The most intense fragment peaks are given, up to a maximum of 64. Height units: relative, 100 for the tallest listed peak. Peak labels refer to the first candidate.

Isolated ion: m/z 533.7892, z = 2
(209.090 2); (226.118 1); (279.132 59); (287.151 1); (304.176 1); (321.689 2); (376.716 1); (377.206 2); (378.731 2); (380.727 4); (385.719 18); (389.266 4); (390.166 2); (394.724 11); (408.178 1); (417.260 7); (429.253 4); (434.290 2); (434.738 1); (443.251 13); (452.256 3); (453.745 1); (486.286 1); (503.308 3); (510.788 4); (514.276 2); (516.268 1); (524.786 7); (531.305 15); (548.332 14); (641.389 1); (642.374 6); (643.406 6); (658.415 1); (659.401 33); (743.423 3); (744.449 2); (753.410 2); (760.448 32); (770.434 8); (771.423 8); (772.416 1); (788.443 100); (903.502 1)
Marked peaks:
mz,ion
279.132,y2
287.151,b2-17
304.176,b2
321.689,b5-17(2+)
385.719,b6-18(2+)
389.266,a3
390.166,y3-18
394.724,b6(2+)
408.178,y3
417.260,b3
434.738,b7-17(2+)
443.251,b7(2+)
503.308,a4
514.276,b4-17
524.786,p-18(2+)
531.305,b4
641.389,b5-18
642.374,b5-17
659.401,b5
760.448,a6
770.434,b6-18
771.423,b6-17
788.443,b6
Candidates, best first:
  RFLNKEPY	99%
Chemical formula: C50H75N13O13; Explained intensity: 85%; Bond coverage: 6 of 7; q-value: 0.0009; Precursor neutral mass: 1065.564 Da; Residues the ladder does not order: R1-F2

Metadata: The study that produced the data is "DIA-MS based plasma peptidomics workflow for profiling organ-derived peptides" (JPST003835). Sample species: Mus musculus. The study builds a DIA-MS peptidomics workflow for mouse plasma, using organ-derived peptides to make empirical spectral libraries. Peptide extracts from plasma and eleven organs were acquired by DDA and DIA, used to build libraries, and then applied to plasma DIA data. Sample details: material: kidney; extract: endogenous peptide extract. Data were acquired on peptides that had not been treated with a protease. Instrument used: timsTOF HT.